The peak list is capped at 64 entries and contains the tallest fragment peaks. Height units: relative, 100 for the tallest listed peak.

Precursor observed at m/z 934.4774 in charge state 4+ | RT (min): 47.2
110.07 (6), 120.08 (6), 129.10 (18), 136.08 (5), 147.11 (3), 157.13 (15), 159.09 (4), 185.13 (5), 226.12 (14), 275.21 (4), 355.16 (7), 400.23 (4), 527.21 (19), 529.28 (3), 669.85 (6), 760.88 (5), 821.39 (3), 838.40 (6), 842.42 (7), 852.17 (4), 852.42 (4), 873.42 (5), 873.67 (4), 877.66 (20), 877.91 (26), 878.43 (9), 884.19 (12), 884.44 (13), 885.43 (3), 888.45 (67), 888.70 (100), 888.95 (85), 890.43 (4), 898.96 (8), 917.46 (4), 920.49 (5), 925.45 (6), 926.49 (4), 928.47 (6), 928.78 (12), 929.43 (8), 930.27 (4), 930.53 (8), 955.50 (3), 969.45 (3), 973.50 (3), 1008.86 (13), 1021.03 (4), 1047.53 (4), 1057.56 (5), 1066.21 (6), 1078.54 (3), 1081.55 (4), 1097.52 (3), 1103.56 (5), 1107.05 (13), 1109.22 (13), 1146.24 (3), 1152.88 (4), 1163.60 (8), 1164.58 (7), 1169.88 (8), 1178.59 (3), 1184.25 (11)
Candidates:
  ALPQEGDPTLMQKIGDMILYGGSYVHETASKEKK	0.90
Elemental formula: C164H264N42O53S2
Calculated monoisotopic mass: 3733.8695 Da
Mass error: +2.9 ppm
Matched intensity: 65%
Bond coverage: 16 of 33
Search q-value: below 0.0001
Precursor neutral mass: 3733.880 Da
Order taken from the database: A1-L2, P3-Q4, G6-D7, P8-K13, G21-V25, E27-E32
What each peak is: 147.11 -> y1, 275.21 -> y2, 920.49 -> y8, 1057.56 -> y9, 529.28 -> y9(2+), 760.88 -> y14(2+), 842.42 -> y15(2+), 898.96 -> y16(2+), 955.50 -> y17(2+), 1021.03 -> y18(2+), 1078.54 -> y19(2+), 1107.05 -> y20(2+), 1163.60 -> y21(2+), 1008.86 -> y27(3+), 1066.21 -> y29(3+), 1109.22 -> y30(3+), 1184.25 -> y32(3+), 888.45 -> y32(4+), 185.13 -> b2, 129.10 -> y1-H2O, 890.43 -> y16-NH3(2+), 157.13 -> a2, 355.16 -> int. PQE, 527.21 -> int. PQEGD, 110.07 -> imm H, 136.08 -> imm Y, 888.70 -> y32(4+) isotope, 888.95 -> y32(4+) 2nd isotope

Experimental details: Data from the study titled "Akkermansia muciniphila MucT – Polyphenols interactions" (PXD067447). Organism of origin: Akkermansia muciniphila ATCC BAA-835. Experimental condition: strain: MucT (ATCC BAA-835); material: cells; medium: basal medium; treatment: vehicle control; time: 21 h. Protein cleavage by trypsin. Setup: Orbitrap Exploris 480, HCD.